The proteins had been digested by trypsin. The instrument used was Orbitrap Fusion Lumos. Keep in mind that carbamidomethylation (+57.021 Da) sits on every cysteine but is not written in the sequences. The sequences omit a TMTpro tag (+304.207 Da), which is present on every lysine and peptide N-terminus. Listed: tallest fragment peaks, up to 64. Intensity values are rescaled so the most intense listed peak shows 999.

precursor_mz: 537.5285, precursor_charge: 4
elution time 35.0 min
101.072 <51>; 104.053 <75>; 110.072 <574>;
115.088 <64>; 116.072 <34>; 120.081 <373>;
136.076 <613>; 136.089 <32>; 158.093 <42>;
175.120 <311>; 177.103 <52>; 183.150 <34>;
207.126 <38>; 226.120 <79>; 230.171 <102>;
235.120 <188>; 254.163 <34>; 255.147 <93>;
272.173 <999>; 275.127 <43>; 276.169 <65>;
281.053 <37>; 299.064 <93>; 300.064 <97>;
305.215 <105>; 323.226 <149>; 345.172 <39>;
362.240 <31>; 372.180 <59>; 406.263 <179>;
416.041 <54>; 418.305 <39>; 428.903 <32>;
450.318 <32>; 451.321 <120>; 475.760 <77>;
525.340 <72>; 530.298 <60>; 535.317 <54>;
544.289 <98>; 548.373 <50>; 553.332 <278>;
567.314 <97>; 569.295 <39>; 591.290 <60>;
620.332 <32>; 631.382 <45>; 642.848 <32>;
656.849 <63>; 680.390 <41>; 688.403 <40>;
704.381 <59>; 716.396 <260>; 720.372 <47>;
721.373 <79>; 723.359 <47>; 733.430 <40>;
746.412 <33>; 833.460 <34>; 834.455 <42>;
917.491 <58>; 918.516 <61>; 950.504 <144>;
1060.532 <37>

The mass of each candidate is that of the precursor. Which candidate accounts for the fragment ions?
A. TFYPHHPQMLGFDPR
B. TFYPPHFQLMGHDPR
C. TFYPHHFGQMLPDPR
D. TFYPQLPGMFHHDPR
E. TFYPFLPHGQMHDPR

A fits best.

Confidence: 0.99
Fragment assignments: 101.07 [imm Q], 104.05 [imm M], 110.07 [imm H], 120.08 [imm F], 136.08 [imm Y], 158.09 [y1-NH3], 175.12 [y1], 207.13 [int(PH-CO)], 226.12 [int(PQ)], 235.12 [int(PH)], 254.16 [y2-H2O], 255.15 [y2-NH3], 272.17 [y2], 275.13 [int(HH)], 305.22 [intact tag], 372.18 [int(PHH)], 406.26 [b1], 475.76 [b5²⁺], 525.34 [a2], 535.32 [b2-H2O], 544.29 [b6²⁺], 553.33 [b2], 591.29 [y5], 656.85 [b8²⁺], 688.40 [a3], 704.38 [y6], 716.40 [b3], 950.50 [b5], 1060.53 [y9]